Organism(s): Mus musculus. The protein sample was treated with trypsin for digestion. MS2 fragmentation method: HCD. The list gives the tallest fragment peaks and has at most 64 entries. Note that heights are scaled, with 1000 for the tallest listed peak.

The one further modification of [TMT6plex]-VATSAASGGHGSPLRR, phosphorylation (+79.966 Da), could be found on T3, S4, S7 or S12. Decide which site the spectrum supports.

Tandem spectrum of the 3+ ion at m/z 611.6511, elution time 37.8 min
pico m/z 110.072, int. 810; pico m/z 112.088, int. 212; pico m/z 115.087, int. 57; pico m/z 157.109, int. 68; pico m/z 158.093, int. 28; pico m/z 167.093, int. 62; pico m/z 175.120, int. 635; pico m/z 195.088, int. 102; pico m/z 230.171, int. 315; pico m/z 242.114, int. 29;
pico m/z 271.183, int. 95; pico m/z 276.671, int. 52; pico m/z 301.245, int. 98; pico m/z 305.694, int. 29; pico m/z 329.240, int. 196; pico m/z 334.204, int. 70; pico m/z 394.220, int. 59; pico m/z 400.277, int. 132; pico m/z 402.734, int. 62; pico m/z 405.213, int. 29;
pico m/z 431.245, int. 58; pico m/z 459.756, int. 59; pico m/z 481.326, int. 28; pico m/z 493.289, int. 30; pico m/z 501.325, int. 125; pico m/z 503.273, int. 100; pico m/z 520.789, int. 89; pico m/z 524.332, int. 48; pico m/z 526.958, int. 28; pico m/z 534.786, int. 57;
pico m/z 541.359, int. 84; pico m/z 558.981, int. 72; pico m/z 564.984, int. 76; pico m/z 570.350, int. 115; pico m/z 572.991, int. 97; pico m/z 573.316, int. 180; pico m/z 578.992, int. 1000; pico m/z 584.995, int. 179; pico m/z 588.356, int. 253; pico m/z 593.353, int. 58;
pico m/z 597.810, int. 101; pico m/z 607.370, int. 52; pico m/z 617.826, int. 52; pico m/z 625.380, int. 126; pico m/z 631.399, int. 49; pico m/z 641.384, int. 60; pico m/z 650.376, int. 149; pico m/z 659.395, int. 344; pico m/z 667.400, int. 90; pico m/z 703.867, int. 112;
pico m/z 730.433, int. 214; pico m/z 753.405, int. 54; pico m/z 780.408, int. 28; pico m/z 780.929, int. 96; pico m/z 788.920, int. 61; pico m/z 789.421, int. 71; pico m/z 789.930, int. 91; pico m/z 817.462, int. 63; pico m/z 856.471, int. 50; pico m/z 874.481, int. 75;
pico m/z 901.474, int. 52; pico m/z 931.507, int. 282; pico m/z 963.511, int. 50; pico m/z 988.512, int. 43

The ion evidence from b7 at 817.462, b8 at 874.481 and b9 at 931.507 matches a modified S12 and not a modification on S7. b4 at 588.356, b5 at 659.395 and b9 at 931.507 can be matched with the modification on S12, but not with it on S4. S12 accounts for b4 at 588.356, b5 at 659.395 and b9 at 931.507, which T3 cannot do. S12 is the modified position, so the peptide reads [TMT6plex]-VATSAASGGHGS[Phospho]PLRR.

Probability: 99%
Interpreted peaks:
110.072  Imm-H
112.088  Imm-R-17
157.109  y1-18
158.093  y1-17
167.093  internal GH-28
175.120  y1
195.088  internal GH
230.171  tag ion
271.183  y4^2
301.245  a1
305.694  y5-98^2
329.240  b1
334.204  y6-98^2
400.277  b2
402.734  y7-98^2
431.245  y8-98^2
459.756  y9-98^2
501.325  b3
503.273  y10-98^2
524.332  y4-17
534.786  b10^2
541.359  y4
570.350  b4-18
578.992  precursor-98^3
588.356  b4
597.810  b12-98^2
617.826  y13-98^2
631.399  a5
641.384  b5-18
659.395  b5
667.400  y6-98
703.867  y15-98^2
730.433  b6
780.929  b15-98^2
817.462  b7
856.471  b8-18
874.481  b8
931.507  b9